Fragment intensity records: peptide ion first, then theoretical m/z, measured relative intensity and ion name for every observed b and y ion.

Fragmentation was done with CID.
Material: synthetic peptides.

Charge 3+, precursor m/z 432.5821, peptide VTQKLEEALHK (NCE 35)
147.113 / 3 <y1+>
199.132 / 1 <y3++>
201.123 / 21 <b2+>
229.142 / 1 <b4++>
234.650 / 3 <y4++>
284.172 / 2 <y2+>
285.684 / 1 <b5++>
299.171 / 3 <y5++>
329.182 / 1 <b3+>
350.205 / 4 <b6++>
363.693 / 1 <y6++>
397.256 / 9 <y3+>
414.727 / 9 <b7++>
420.235 / 2 <y7++>
450.245 / 3 <b8++>
457.277 / 1 <b4+>
468.293 / 7 <y4+>
484.282 / 13 <y8++>
506.787 / 1 <b9++>
548.311 / 100 <y9++>
570.361 / 2 <b5+>
575.317 / 15 <b10++>
597.336 / 7 <y5+>
598.835 / 93 <y10++>
699.404 / 3 <b6+>
726.378 / 2 <y6+>
828.446 / 2 <b7+>
839.462 / 2 <y7+>
899.483 / 1 <b8+>
967.557 / 1 <y8+>
1012.567 / 1 <b9+>

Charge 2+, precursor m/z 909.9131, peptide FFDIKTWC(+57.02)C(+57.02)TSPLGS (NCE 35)
276.155 / 1 <y3+>
295.144 / 4 <b2+>
373.208 / 54 <y4+>
410.171 / 28 <b3+>
460.240 / 20 <y5+>
523.255 / 19 <b4+>
561.288 / 4 <y6+>
648.789 / 2 <y11++>
651.350 / 9 <b5+>
680.297 / 2 <b10++>
705.331 / 8 <y12++>
721.319 / 33 <y7+>
723.813 / 6 <b11++>
752.398 / 16 <b6+>
762.845 / 4 <y13++>
772.339 / 19 <b12++>
828.881 / 38 <b13++>
836.379 / 5 <y14++>
857.392 / 34 <b14++>
881.349 / 42 <y8+>
938.477 / 33 <b7+>
1067.428 / 15 <y9+>
1098.508 / 43 <b8+>
1168.476 / 28 <y10+>
1258.538 / 13 <b9+>
1296.571 / 30 <y11+>
1359.586 / 29 <b10+>
1409.655 / 9 <y12+>
1446.618 / 100 <b11+>
1524.682 / 7 <y13+>
1543.671 / 1 <b12+>
1656.755 / 1 <b13+>

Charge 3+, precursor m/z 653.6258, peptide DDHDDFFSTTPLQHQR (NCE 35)
220.622 / 2 <y3++>
231.061 / 1 <b2+>
242.077 / 1 <b4++>
303.178 / 6 <y2+>
341.193 / 2 <y5++>
368.120 / 5 <b3+>
373.125 / 1 <b6++>
389.720 / 36 <y6++>
440.236 / 23 <y3+>
440.243 / 23 <y7++>
446.659 / 3 <b7++>
483.147 / 5 <b4+>
490.767 / 4 <y8++>
534.283 / 6 <y9++>
568.295 / 19 <y4+>
598.174 / 6 <b5+>
607.817 / 5 <y10++>
639.749 / 5 <b11++>
681.352 / 15 <y11++>
681.379 / 15 <y5+>
696.291 / 1 <b12++>
738.865 / 6 <y12++>
745.242 / 10 <b6+>
760.320 / 1 <b13++>
778.432 / 100 <y6+>
796.379 / 19 <y13++>
828.850 / 7 <b14++>
864.908 / 7 <y14++>
879.480 / 9 <y7+>
892.311 / 13 <b7+>
922.422 / 1 <y15++>
979.343 / 10 <b8+>
980.527 / 8 <y8+>
1067.559 / 2 <y9+>
1080.391 / 2 <b9+>
1181.438 / 5 <b10+>
1214.628 / 1 <y10+>
1278.491 / 1 <b11+>
1361.696 / 1 <y11+>
1391.575 / 1 <b12+>
1476.723 / 1 <y12+>
1519.634 / 1 <b13+>

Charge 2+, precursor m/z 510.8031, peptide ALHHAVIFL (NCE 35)
265.645 / 1 <b5++>
279.170 / 38 <y2+>
322.187 / 1 <b3+>
350.213 / 1 <y6++>
392.254 / 11 <y3+>
418.742 / 1 <y7++>
445.256 / 100 <b8++>
459.246 / 1 <b4+>
475.285 / 1 <y8++>
491.323 / 1 <y4+>
530.283 / 3 <b5+>
562.360 / 1 <y5+>
629.352 / 37 <b6+>
699.419 / 1 <y6+>
742.436 / 65 <b7+>
836.478 / 1 <y7+>
889.504 / 12 <b8+>
949.562 / 1 <y8+>

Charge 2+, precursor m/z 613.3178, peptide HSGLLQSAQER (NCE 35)
175.119 / 2 <y1+>
225.098 / 38 <b2+>
254.648 / 1 <b5++>
282.120 / 6 <b3+>
304.162 / 4 <y2+>
359.678 / 1 <y6++>
362.193 / 1 <b7++>
395.204 / 24 <b4+>
416.220 / 2 <y7++>
432.220 / 7 <y3+>
472.762 / 1 <y8++>
501.272 / 1 <y9++>
503.257 / 13 <y4+>
508.288 / 26 <b5+>
526.262 / 1 <b10++>
544.788 / 5 <y10++>
590.289 / 40 <y5+>
636.346 / 17 <b6+>
718.348 / 55 <y6+>
723.378 / 6 <b7+>
794.416 / 5 <b8+>
831.432 / 56 <y7+>
922.474 / 5 <b9+>
944.516 / 15 <y8+>
1001.537 / 100 <y9+>
1051.517 / 13 <b10+>
1088.569 / 57 <y10+>

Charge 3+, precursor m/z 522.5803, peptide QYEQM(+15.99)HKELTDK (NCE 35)
147.113 / 3 <y1+>
238.639 / 1 <y4++>
262.140 / 2 <y2+>
292.129 / 8 <b2+>
303.161 / 1 <y5++>
363.187 / 2 <y3+>
367.208 / 22 <y6++>
417.166 / 3 <b6++>
421.172 / 5 <b3+>
435.738 / 13 <y7++>
476.271 / 13 <y4+>
481.213 / 6 <b7++>
509.255 / 13 <y8++>
545.735 / 6 <b8++>
573.285 / 44 <y9++>
602.277 / 2 <b9++>
605.314 / 22 <y5+>
637.806 / 100 <y10++>
652.801 / 5 <b10++>
696.266 / 2 <b5+>
710.314 / 36 <b11++>
719.338 / 29 <y11++>
733.409 / 8 <y6+>
833.325 / 1 <b6+>
870.468 / 2 <y7+>
1090.462 / 1 <b8+>

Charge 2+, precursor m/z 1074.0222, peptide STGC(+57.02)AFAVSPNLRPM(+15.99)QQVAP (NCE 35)
406.139 / 1 <b4+>
414.235 / 1 <y4+>
477.176 / 2 <b5+>
542.293 / 1 <y5+>
624.245 / 4 <b6+>
633.835 / 1 <y11++>
677.351 / 7 <y12++>
681.335 / 1 <b13++>
689.329 / 1 <y6+>
695.282 / 4 <b7+>
726.885 / 1 <y13++>
762.404 / 1 <y14++>
786.381 / 17 <y7+>
794.350 / 27 <b8+>
835.938 / 1 <y15++>
867.409 / 2 <b16++>
871.456 / 1 <y16++>
881.382 / 19 <b9+>
931.438 / 27 <b17++>
942.483 / 15 <y8+>
951.472 / 1 <y17++>
978.435 / 1 <b10+>
979.982 / 3 <y18++>
1030.506 / 2 <y19++>
1055.567 / 4 <y9+>
1092.478 / 2 <b11+>
1169.609 / 3 <y10+>
1205.562 / 10 <b12+>
1266.662 / 55 <y11+>
1353.694 / 100 <y12+>
1361.663 / 46 <b13+>
1452.763 / 15 <y13+>
1458.716 / 1 <b14+>
1523.800 / 14 <y14+>
1605.751 / 2 <b15+>
1670.868 / 4 <y15+>
1733.810 / 4 <b16+>
1741.905 / 1 <y16+>
1861.868 / 1 <b17+>

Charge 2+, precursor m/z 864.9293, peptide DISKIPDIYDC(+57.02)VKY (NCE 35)
310.176 / 2 <y2+>
316.150 / 1 <b3+>
385.208 / 1 <b7++>
409.245 / 1 <y3+>
444.245 / 8 <b4+>
523.282 / 1 <b9++>
538.242 / 1 <y8++>
557.329 / 30 <b5+>
569.275 / 7 <y4+>
580.795 / 1 <b10++>
586.768 / 1 <y9++>
643.310 / 1 <y10++>
654.382 / 2 <b6+>
660.811 / 1 <b11++>
684.302 / 10 <y5+>
707.358 / 4 <y11++>
710.345 / 1 <b12++>
750.874 / 12 <y12++>
769.409 / 5 <b7+>
774.392 / 2 <b13++>
807.416 / 10 <y13++>
847.365 / 8 <y6+>
882.493 / 4 <b8+>
960.450 / 11 <y7+>
1045.556 / 2 <b9+>
1075.476 / 2 <y8+>
1160.583 / 7 <b10+>
1172.529 / 100 <y9+>
1285.613 / 15 <y10+>
1320.614 / 1 <b11+>
1413.708 / 1 <y11+>
1419.682 / 9 <b12+>
1500.740 / 1 <y12+>
1547.777 / 1 <b13+>

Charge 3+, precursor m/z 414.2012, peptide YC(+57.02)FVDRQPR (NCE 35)
175.119 / 3 <y1+>
272.172 / 3 <y2+>
278.669 / 6 <y4++>
324.101 / 14 <b2+>
336.183 / 5 <y5++>
385.717 / 17 <y6++>
421.187 / 1 <b6++>
459.251 / 100 <y7++>
471.170 / 2 <b3+>
485.216 / 2 <b7++>
533.742 / 3 <b8++>
539.267 / 24 <y8++>
556.331 / 2 <y4+>
570.238 / 1 <b4+>
671.358 / 1 <y5+>
685.265 / 1 <b5+>
1066.477 / 1 <b8+>

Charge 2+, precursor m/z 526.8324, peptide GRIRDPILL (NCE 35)
214.130 / 3 <b2+>
242.161 / 3 <b4++>
245.186 / 23 <y2+>
299.675 / 41 <b5++>
327.214 / 4 <b3+>
348.201 / 1 <b6++>
358.270 / 2 <y3+>
404.743 / 16 <b7++>
455.323 / 100 <y4+>
461.285 / 50 <b8++>
483.315 / 12 <b4+>
498.322 / 15 <y8++>
570.350 / 1 <y5+>
598.342 / 84 <b5+>
695.395 / 1 <b6+>
726.451 / 2 <y6+>
808.479 / 3 <b7+>
839.535 / 7 <y7+>
921.563 / 6 <b8+>

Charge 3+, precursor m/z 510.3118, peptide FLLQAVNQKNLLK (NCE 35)
147.113 / 1 <y1+>
187.144 / 1 <y3++>
244.166 / 1 <y4++>
260.197 / 1 <y2+>
261.160 / 9 <b2+>
372.242 / 1 <y6++>
373.281 / 1 <y3+>
374.244 / 2 <b3+>
429.264 / 3 <y7++>
478.798 / 2 <y8++>
487.324 / 1 <y4+>
502.302 / 1 <b4+>
514.317 / 1 <y9++>
521.806 / 1 <b9++>
573.340 / 1 <b5+>
578.346 / 7 <y10++>
578.827 / 7 <b10++>
615.419 / 1 <y5+>
634.888 / 100 <y11++>
635.369 / 100 <b11++>
672.408 / 1 <b6+>
691.430 / 7 <y12++>
691.911 / 7 <b12++>
743.477 / 1 <y6+>
786.451 / 1 <b7+>
857.520 / 1 <y7+>
914.509 / 1 <b8+>
956.589 / 1 <y8+>
1027.626 / 1 <y9+>
1269.731 / 1 <b11+>

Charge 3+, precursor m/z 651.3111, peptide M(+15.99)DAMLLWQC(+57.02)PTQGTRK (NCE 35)
231.145 / 1 <y4++>
263.070 / 10 <b2+>
295.174 / 2 <y5++>
303.214 / 2 <y2+>
334.107 / 14 <b3+>
394.225 / 7 <y7++>
404.262 / 1 <y3+>
461.283 / 4 <y4+>
465.147 / 10 <b4+>
474.240 / 8 <y8++>
538.269 / 27 <y9++>
578.231 / 12 <b5+>
589.342 / 5 <y5+>
631.309 / 73 <y10++>
687.851 / 82 <y11++>
690.389 / 4 <y6+>
691.315 / 25 <b6+>
744.393 / 52 <y12++>
787.442 / 10 <y7+>
809.913 / 100 <y13++>
845.432 / 85 <y14++>
877.395 / 5 <b7+>
902.945 / 27 <y15++>
903.410 / 27 <b15++>
947.473 / 5 <y8+>
1005.453 / 2 <b8+>
1075.531 / 2 <y9+>
1165.484 / 1 <b9+>
1262.537 / 1 <b10+>
1374.695 / 1 <y11+>

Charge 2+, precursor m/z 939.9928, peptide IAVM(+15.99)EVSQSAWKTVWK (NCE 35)
284.197 / 1 <b3+>
333.192 / 27 <y2+>
431.232 / 4 <b4+>
432.261 / 15 <y3+>
503.279 / 1 <y8++>
533.308 / 31 <y4+>
560.275 / 10 <b5+>
567.309 / 5 <y9++>
659.343 / 16 <b6+>
660.359 / 7 <y11++>
661.403 / 29 <y5+>
724.366 / 11 <b13++>
724.880 / 11 <y12++>
746.375 / 7 <b7+>
798.398 / 30 <y13++>
847.482 / 63 <y6+>
847.932 / 63 <y14++>
866.940 / 18 <b15++>
874.434 / 24 <b8+>
883.451 / 47 <y15++>
918.520 / 62 <y7+>
961.466 / 3 <b9+>
1005.552 / 49 <y8+>
1032.503 / 15 <b10+>
1133.610 / 22 <y9+>
1218.582 / 22 <b11+>
1220.642 / 100 <y10+>
1319.711 / 28 <y11+>
1346.677 / 4 <b12+>
1447.725 / 14 <b13+>
1448.753 / 29 <y12+>
1546.793 / 49 <b14+>
1595.789 / 7 <y13+>
1694.857 / 1 <y14+>
1732.873 / 8 <b15+>

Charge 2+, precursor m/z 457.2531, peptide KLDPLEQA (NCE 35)
218.114 / 29 <y2+>
242.186 / 11 <b2+>
284.179 / 3 <b5++>
347.156 / 12 <y3+>
348.700 / 28 <b6++>
357.213 / 100 <b3+>
412.729 / 90 <b7++>
557.293 / 68 <y5+>
567.350 / 49 <b5+>
672.320 / 15 <y6+>
696.393 / 99 <b6+>
785.404 / 1 <y7+>
824.451 / 36 <b7+>